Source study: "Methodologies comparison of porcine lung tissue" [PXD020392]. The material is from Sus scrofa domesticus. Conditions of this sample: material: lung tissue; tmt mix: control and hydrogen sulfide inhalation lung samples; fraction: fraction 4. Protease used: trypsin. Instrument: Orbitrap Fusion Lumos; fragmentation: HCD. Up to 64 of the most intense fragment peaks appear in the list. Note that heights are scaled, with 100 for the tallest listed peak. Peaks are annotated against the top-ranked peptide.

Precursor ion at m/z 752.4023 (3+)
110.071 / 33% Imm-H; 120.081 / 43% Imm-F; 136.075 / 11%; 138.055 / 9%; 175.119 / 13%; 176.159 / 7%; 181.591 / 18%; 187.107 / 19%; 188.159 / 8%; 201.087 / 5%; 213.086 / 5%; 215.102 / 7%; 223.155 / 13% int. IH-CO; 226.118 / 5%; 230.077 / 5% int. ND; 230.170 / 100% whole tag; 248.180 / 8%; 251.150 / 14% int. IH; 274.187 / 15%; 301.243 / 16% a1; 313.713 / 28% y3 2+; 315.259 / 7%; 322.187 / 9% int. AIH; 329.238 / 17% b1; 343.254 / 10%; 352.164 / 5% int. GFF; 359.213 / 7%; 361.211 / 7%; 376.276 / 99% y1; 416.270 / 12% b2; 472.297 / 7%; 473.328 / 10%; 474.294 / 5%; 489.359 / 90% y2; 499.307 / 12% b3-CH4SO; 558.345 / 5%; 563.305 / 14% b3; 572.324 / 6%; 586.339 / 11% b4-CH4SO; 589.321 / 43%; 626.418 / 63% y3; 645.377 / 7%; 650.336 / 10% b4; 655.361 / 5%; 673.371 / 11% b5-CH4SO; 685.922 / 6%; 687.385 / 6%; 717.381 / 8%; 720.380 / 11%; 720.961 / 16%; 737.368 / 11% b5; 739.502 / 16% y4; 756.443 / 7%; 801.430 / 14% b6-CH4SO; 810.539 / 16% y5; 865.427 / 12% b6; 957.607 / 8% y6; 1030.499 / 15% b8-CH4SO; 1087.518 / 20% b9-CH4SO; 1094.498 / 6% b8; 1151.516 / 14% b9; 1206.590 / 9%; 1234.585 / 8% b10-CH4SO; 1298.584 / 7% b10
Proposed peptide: [TMT6plex]-VSM[Oxidation]SSQNDGFFAIHLK[TMT6plex] 99%
Modifications: a TMT 6/10/11-plex tag on the N-terminus, oxidation on M3 and a TMT 6/10/11-plex tag on K16 | Calculated mass: 2254.1822 Da | Precursor error: +1.3 ppm | Explained intensity: 71% | Backbone bonds with an ion: 14 of 15 | Precursor neutral mass: 2254.185 Da